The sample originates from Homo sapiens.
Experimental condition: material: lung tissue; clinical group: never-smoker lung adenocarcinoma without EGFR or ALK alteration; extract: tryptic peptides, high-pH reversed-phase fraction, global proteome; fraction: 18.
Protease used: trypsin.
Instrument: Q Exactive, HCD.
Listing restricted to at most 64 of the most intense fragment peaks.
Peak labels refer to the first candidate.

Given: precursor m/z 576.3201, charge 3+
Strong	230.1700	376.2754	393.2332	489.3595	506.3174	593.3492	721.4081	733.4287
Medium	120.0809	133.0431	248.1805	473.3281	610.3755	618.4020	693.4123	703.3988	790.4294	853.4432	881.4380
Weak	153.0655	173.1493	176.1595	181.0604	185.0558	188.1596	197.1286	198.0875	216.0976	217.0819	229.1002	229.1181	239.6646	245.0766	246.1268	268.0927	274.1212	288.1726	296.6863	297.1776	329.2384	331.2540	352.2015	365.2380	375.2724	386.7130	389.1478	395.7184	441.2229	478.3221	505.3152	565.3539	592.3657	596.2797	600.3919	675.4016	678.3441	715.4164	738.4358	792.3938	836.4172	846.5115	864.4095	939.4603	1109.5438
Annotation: immonium C(cam) 133.0431 | internal SQ-18 198.0875 | internal SQ 216.0976 | internal DE-28 217.0819 | internal ID 229.1181 | cleaved tag 230.1700 | internal DE 245.0766 | internal C[+57.0215]I-28 246.1268 | internal C[+57.0215]I 274.1212 | a1 365.2380 | y1 376.2754 | internal C[+57.0215]ID 389.1478 | b1 393.2332 | a2 478.3221 | y2 489.3595 | b2 506.3174 | a3 565.3539 | b3 593.3492 | y3-18 600.3919 | y3 618.4020 | a4 693.4123 | b4-18 703.3988 | y4-18 715.4164 | b4 721.4081 | y4 733.4287 | y5 846.5115 | a5 853.4432 | b5-17 864.4095 | b5 881.4380 | b7 1109.5438
Putative peptide: [+229.1629]-YISQC[+57.0215]IDEIK[+229.1629] - very strong, 99%
Calculated monoisotopic mass: 1725.9377 Da
Mass error: +0.4 ppm
Matched intensity: 76%
Bond coverage: 9 of 9
Protein: AP-3 complex subunit delta-1 (AP3D1, O14617)
Position in protein: 35-44